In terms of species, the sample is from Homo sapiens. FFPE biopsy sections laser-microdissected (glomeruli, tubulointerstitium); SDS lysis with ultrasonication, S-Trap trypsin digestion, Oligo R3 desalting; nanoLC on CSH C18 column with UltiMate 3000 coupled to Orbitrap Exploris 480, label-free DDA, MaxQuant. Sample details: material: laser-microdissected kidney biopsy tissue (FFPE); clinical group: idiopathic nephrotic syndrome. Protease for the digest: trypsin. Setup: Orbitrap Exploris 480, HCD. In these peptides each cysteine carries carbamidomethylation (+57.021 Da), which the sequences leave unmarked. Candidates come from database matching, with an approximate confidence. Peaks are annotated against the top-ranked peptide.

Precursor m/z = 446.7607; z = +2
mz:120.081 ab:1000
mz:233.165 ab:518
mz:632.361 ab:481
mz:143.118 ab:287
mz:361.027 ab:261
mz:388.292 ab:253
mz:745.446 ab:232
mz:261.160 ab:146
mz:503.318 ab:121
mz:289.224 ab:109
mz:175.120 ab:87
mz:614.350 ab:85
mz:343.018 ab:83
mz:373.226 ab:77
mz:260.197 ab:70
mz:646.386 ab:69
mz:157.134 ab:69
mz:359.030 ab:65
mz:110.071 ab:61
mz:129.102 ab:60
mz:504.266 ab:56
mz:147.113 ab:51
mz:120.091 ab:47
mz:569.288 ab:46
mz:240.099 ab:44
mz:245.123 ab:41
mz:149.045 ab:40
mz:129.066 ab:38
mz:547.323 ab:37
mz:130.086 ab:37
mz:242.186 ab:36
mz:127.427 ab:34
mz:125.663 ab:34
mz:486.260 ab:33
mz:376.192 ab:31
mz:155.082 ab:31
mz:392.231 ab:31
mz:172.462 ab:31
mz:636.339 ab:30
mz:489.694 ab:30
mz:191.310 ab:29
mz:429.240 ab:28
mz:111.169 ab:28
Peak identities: 147.113 [y1] | 289.224 [y2] | 388.292 [y3] | 503.318 [y4] | 632.361 [y5] | 745.446 [y6] | 373.226 [y6^2+] | 261.160 [b2] | 129.102 [y1-H2O] | 130.086 [y1-NH3] | 614.350 [y5-H2O] | 233.165 [a2] | 242.186 [VK[+14.0157] internal] | 120.081 [imm F]
Putative peptide: FLEDVK[+14.0157]K
Estimated confidence: high
Modified residues: methylation on K6
Mass error: +0.3 ppm
Intensity explained: 64%
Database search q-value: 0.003
Source protein: Alpha-1-antitrypsin (SERPINA1, P01009)
Order not fixed by the main ion series: none